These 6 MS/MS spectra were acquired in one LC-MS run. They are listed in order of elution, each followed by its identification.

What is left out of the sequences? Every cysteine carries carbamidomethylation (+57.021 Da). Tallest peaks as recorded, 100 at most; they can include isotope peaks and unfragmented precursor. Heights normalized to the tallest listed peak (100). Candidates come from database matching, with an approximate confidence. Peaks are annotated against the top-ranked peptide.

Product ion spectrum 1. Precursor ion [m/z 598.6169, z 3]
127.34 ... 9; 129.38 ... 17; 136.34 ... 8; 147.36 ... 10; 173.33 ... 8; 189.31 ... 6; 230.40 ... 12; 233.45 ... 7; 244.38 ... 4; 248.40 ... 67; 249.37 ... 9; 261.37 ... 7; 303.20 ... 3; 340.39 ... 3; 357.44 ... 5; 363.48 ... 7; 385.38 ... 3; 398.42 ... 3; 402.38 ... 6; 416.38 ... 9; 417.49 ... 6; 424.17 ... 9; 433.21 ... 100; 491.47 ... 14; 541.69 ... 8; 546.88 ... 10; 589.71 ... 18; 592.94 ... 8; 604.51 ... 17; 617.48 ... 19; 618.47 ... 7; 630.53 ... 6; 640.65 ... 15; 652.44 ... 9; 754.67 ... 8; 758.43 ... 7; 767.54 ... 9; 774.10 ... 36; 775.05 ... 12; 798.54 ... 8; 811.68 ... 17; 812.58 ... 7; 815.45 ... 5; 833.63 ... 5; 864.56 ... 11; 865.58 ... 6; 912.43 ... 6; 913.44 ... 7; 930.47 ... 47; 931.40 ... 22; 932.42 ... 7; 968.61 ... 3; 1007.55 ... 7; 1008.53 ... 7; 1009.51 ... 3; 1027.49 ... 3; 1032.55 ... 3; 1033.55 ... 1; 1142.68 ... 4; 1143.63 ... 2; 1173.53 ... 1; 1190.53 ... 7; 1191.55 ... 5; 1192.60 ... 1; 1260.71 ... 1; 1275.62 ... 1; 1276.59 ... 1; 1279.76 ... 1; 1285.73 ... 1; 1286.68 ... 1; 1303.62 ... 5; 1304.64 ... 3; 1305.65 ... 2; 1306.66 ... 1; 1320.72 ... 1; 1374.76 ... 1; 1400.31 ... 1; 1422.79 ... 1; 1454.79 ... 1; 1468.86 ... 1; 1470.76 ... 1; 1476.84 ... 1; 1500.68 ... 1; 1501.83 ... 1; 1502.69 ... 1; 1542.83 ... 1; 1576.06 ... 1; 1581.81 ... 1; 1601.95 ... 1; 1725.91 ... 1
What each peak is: 147.36 -> y1, 248.40 -> y2, 363.48 -> y3, 491.47 -> y4, 604.51 -> y5, 767.54 -> y6, 864.56 -> y7, 433.21 -> y7++, 1142.68 -> y9, 1279.76 -> y10, 640.65 -> y10++, 754.67 -> y12++, 811.68 -> y13++, 541.69 -> y13+++, 402.38 -> b4, 815.45 -> b7, 930.47 -> b8, 1027.49 -> b9, 1190.53 -> b10, 1303.62 -> b11, 774.10 -> b13++, 424.17 -> y7-H2O++, 912.43 -> b8-H2O, 913.44 -> b8-NH3, 173.33 -> b2 or y3-H2O++, 652.44 -> b6 or b11++, 592.94 -> parent-H2O+++, 136.34 -> imm Y, 865.58 -> y7 isotope, 931.40 -> b8 isotope, 1143.63 -> y9 isotope, 1191.55 -> b10 isotope, 1304.64 -> b11 isotope
Candidate: GDNDLHYDPYIKDTK
Posterior probability: 0.99
Species: Arabidopsis thaliana | Neutral mass: 1792.829 Da

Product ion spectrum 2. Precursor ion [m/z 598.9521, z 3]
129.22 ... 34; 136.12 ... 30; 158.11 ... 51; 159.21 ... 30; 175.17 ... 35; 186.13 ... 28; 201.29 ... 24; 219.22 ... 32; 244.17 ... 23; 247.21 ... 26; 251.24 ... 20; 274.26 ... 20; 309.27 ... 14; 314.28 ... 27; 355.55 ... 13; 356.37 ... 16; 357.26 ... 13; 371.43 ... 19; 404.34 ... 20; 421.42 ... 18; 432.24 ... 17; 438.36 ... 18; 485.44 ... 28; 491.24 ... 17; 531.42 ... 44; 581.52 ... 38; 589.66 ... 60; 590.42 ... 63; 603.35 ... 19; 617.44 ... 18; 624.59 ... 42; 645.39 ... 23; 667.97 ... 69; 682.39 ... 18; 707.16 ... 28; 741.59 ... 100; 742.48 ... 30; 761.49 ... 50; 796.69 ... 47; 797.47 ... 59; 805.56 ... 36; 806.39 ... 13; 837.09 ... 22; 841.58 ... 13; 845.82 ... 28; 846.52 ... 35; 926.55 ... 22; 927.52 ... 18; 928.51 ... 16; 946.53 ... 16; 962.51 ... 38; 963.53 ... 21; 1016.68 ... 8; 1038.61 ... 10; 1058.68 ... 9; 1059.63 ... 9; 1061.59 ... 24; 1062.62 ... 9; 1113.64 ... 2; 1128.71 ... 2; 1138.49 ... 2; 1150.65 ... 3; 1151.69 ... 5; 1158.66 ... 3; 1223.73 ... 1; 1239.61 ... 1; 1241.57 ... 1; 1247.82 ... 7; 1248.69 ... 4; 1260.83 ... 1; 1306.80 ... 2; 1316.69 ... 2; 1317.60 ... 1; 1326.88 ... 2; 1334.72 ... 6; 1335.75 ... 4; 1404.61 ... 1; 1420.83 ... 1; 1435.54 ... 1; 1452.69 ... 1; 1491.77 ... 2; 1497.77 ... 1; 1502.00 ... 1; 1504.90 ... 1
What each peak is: 175.17 -> y1, 432.24 -> y3, 617.44 -> y5, 309.27 -> y5++, 962.51 -> y8, 1061.59 -> y9, 531.42 -> y9++, 1247.82 -> y10, 624.59 -> y10++, 1334.72 -> y11, 667.97 -> y11++, 741.59 -> y12++, 805.56 -> y13++, 186.13 -> b2, 314.28 -> b3, 589.66 -> b10++, 682.39 -> b12++, 1491.77 -> b13, 158.11 -> a2, 1150.65 -> a10, 963.53 -> y8 isotope, 1062.62 -> y9 isotope, 1248.69 -> y10 isotope, 1335.75 -> y11 isotope
Candidate: NAQFSWVTEDGKQER
Posterior probability: 0.99
Neutral mass: 1793.834 Da

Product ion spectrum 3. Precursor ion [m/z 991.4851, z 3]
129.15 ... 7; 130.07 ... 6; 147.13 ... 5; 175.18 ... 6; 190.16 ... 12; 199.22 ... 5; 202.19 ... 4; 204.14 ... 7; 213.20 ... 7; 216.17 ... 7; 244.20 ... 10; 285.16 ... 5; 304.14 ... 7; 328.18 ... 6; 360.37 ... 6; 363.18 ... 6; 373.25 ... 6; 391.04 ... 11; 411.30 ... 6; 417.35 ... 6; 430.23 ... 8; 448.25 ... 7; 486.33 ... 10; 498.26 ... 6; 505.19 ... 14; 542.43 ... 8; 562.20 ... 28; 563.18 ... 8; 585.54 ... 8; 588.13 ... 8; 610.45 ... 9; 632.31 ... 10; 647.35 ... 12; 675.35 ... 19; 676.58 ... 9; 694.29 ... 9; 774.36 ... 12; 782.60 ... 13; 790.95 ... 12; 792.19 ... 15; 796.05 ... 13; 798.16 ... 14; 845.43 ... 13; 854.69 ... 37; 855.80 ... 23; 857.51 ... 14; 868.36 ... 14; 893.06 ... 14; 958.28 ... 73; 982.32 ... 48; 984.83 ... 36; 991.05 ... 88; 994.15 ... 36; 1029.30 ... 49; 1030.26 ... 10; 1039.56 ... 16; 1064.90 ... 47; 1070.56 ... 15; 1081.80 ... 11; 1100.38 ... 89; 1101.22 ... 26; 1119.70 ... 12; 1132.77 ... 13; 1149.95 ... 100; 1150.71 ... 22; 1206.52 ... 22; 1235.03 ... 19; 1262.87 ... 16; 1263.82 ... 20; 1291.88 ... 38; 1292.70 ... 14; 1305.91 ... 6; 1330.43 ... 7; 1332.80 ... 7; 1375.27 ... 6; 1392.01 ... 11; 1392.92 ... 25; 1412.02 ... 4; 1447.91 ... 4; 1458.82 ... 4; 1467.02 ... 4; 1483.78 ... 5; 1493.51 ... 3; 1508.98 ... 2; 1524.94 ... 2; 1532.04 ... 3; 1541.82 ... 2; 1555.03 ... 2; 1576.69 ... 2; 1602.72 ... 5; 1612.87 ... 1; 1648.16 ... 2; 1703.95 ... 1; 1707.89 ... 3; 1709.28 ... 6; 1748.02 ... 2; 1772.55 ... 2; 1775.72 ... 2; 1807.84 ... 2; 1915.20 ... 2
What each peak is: 147.13 -> y1, 244.20 -> y2, 958.28 -> y18++, 1029.30 -> y20++, 1064.90 -> y21++, 1100.38 -> y22++, 1149.95 -> y23++, 1206.52 -> y24++, 1235.03 -> y25++, 1291.88 -> y27++, 1392.01 -> y29++, 190.16 -> b1, 304.14 -> b2, 391.04 -> b3, 448.25 -> b4, 505.19 -> b5, 562.20 -> b6, 675.35 -> b7, 774.36 -> b8, 845.43 -> b9, 694.29 -> b16++, 129.15 -> y1-H2O, 373.25 -> b3-H2O, 430.23 -> b4-H2O, 363.18 -> a3, 647.35 -> a7, 563.18 -> b6 isotope
Candidate: [+42.0106]-M[+15.9949]NSGGGIVAAAAPSSGGGNVEWHVRPPNPK
Posterior probability: 0.90
Neutral mass: 2971.433 Da

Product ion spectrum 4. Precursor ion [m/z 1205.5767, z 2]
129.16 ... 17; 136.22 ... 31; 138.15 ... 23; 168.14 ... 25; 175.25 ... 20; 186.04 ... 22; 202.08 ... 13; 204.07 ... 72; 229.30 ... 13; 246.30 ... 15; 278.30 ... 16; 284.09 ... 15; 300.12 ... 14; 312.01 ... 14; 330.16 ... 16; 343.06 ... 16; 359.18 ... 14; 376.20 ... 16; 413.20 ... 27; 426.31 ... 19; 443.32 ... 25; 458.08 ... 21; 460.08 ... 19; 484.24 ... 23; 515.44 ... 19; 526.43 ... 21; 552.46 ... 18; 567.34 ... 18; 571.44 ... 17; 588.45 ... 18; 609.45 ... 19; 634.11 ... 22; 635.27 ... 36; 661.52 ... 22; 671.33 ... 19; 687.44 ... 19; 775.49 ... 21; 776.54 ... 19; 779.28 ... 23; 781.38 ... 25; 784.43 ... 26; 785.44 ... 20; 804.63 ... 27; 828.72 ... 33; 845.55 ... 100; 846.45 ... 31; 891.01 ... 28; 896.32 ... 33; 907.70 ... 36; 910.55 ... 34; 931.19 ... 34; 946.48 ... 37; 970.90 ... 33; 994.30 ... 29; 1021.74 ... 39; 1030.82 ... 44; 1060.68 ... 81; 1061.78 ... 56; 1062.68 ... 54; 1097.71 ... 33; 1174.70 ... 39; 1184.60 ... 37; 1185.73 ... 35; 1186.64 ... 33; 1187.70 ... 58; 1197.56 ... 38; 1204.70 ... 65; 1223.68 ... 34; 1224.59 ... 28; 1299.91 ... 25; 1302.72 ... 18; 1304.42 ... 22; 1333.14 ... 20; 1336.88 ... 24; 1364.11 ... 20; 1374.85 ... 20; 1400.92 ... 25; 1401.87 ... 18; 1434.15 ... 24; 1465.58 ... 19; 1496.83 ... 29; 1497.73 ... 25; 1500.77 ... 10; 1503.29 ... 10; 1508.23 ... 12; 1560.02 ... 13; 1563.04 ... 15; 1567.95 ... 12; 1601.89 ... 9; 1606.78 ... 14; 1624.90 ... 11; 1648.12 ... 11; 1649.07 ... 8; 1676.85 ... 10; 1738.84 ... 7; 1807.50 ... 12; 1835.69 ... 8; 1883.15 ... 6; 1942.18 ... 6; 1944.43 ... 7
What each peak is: 175.25 -> y1, 635.27 -> y5, 845.55 -> y7, 946.48 -> y8, 1060.68 -> y10, 1223.68 -> y11, 1336.88 -> y12, 1496.83 -> y13, 1097.71 -> y20++, 1187.70 -> b11, 567.34 -> b6-H2O, 1197.56 -> parent-NH3++, 136.22 -> imm Y, 846.45 -> y7 isotope, 1061.78 -> y10 isotope, 1224.59 -> y11 isotope, 1497.73 -> y13 isotope
Candidate: ESAPSLDTICLYGGTPIGQQM[+15.9949]R
Posterior probability: 0.99
Neutral mass: 2409.139 Da

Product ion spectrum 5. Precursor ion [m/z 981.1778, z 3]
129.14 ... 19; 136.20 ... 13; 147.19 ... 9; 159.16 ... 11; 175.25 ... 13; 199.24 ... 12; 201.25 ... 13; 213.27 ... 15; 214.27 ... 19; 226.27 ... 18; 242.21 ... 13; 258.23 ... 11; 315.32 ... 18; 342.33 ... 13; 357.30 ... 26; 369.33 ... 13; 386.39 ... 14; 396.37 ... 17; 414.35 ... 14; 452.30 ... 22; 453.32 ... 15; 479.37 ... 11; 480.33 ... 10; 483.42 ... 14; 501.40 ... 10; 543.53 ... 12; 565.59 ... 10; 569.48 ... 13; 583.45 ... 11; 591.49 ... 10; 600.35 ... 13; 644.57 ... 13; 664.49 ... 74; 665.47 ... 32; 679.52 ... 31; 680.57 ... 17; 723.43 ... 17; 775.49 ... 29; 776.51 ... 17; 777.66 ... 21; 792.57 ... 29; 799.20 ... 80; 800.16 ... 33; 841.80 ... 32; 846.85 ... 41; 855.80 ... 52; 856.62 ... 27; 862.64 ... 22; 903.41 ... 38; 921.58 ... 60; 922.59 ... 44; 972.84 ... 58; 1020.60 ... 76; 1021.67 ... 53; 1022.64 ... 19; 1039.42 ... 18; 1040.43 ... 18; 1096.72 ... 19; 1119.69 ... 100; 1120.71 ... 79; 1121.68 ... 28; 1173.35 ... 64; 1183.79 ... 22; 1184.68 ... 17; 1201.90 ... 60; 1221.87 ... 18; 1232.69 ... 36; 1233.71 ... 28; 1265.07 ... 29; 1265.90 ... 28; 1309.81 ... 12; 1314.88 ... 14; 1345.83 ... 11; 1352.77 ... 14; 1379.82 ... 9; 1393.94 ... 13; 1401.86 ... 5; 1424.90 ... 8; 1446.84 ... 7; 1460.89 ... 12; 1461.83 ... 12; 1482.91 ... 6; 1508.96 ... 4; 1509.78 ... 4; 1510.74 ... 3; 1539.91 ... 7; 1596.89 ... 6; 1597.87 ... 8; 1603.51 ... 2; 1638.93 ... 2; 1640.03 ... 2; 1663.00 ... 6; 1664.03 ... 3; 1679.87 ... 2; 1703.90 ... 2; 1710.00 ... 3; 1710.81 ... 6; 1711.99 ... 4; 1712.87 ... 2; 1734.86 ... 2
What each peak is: 147.19 -> y1, 452.30 -> y4, 664.49 -> y6, 792.57 -> y7, 921.58 -> y8, 1020.60 -> y9, 1119.69 -> y10, 1232.69 -> y11, 1345.83 -> y12, 1460.89 -> y13, 214.27 -> b3, 315.32 -> b4, 414.35 -> b5, 501.40 -> b6, 1596.89 -> b17, 799.20 -> b17++, 1710.00 -> b18, 855.80 -> b18++, 775.49 -> y7-NH3, 396.37 -> b5-H2O, 483.42 -> b6-H2O, 386.39 -> a5, 129.14 -> a2 or y1-H2O, 1183.79 -> b12 or y22-H2O++, 665.47 -> y6 isotope, 776.51 -> y7-NH3 isotope, 922.59 -> y8 isotope, 1021.67 -> y9 isotope, 1120.71 -> y10 isotope, 1233.71 -> y11 isotope, 1461.83 -> y13 isotope
Candidate: GVGTVSGPFHPFGGAIDIIVVEQPDGTFK
Posterior probability: 0.99
Neutral mass: 2940.512 Da

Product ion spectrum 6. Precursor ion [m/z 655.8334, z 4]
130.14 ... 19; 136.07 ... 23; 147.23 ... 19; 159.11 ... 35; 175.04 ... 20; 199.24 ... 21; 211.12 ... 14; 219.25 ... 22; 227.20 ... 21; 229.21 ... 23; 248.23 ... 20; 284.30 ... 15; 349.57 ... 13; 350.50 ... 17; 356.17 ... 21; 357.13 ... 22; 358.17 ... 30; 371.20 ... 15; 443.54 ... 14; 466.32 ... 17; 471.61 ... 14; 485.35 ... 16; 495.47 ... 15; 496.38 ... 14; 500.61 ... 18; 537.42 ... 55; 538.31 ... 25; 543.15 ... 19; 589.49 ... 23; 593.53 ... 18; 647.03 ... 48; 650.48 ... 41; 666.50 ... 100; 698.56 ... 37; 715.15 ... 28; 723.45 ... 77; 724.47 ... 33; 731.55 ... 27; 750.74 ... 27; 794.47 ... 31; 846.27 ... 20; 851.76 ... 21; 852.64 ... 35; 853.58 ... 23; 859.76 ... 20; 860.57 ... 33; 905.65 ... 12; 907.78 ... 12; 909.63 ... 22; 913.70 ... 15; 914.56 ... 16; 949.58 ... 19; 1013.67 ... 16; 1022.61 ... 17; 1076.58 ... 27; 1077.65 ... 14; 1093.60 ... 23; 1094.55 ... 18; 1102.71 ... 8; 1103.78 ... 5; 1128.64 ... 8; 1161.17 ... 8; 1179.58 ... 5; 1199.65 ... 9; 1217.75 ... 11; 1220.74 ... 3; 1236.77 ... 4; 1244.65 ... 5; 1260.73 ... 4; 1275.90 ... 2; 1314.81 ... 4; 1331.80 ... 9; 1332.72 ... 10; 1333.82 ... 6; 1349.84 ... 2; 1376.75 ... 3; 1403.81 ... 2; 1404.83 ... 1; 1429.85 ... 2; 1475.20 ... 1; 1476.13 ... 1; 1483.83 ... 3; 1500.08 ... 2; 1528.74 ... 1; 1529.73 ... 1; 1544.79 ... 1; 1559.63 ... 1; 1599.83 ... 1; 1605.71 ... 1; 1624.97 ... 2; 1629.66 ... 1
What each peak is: 147.23 -> y1, 248.23 -> y2, 466.32 -> y4, 537.42 -> y5, 723.45 -> y6, 794.47 -> y7, 1022.61 -> y9, 1093.60 -> y10, 1403.81 -> y13, 199.24 -> b4++, 852.64 -> b8, 495.47 -> b9++, 1102.71 -> b10, 1217.75 -> b11, 1331.80 -> b12, 666.50 -> b12++, 715.15 -> b13++, 949.58 -> b18++, 130.14 -> y1-NH3, 1076.58 -> y10-NH3, 1199.65 -> b11-H2O, 1314.81 -> b12-NH3, 159.11 -> imm W, 538.31 -> y5 isotope, 724.47 -> y6 isotope, 853.58 -> b8 isotope, 1077.65 -> y10-NH3 isotope, 1094.55 -> y10 isotope, 1103.78 -> b10 isotope, 1404.83 -> y13 isotope
Candidate: GPLENLLDHLDNPVANNAWAFATK
Posterior probability: 0.99
Species: Arabidopsis thaliana | Neutral mass: 2619.304 Da

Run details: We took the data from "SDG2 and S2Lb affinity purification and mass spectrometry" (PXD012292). Sample from Arabidopsis thaliana. Affinity purification-mass spectrometry was used to identify proteins interacting with the Arabidopsis histone H3K4 methyltransferase SDG2 and the COMPASS-like subunit S2Lb. Immunoprecipitates from myc-SDG2 and S2Lb-GFP expressing seedlings were compared with wild-type seedling controls across biological replicates. Experimental condition: material: seedlings; time: 10 days old. The protein sample was treated with trypsin for digestion. What were the spectra measured on? Orbitrap Fusion. Fragments were measured at unit resolution, so match them within 0.5 m/z.